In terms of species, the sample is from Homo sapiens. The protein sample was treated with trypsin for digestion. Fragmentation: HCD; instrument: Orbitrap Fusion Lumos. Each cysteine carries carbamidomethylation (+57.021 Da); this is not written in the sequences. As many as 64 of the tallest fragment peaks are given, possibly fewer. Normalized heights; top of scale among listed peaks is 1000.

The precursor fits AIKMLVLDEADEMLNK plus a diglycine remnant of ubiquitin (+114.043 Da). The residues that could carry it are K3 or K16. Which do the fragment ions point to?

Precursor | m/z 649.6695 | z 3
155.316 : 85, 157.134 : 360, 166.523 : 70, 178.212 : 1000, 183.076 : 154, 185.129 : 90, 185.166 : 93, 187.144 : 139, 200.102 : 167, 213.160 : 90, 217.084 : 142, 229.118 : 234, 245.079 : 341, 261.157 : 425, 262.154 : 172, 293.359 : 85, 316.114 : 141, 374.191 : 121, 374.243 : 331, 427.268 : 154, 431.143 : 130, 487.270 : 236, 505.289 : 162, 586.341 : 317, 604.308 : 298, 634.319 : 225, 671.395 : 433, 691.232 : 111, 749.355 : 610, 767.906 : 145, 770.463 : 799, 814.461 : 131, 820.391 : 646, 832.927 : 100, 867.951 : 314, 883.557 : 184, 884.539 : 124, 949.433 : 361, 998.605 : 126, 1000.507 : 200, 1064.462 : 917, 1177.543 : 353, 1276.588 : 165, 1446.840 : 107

So it is K3: AIK[GG]MLVLDEADEMLNK. Fits K3, not K16: b6 at 770.463, y7 at 820.391 and y9 at 1064.462.

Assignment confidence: high
Annotated peaks: 1064.462 [y9] | 770.463 [b6] | 820.391 [y7] | 749.355 [y6] | 671.395 [b5] | 261.157 [y2] | 949.433 [y8] | 157.134 [a2] | 1177.543 [y10] | 245.079 [int. DE] | 374.243 [y3] | 586.341 [int. K[GG]MLV] | 487.270 [y4-18] | 229.118 [int. LD] | 634.319 [y5] | 883.557 [b7] | 505.289 [y4] | 427.268 [b3] | 217.084 [int. DE-28] | 316.114 [int. DEA] | 431.143 [int. DEAD] | 185.166 [int. LV-28] | 185.129 [b2] | 213.160 [int. LV]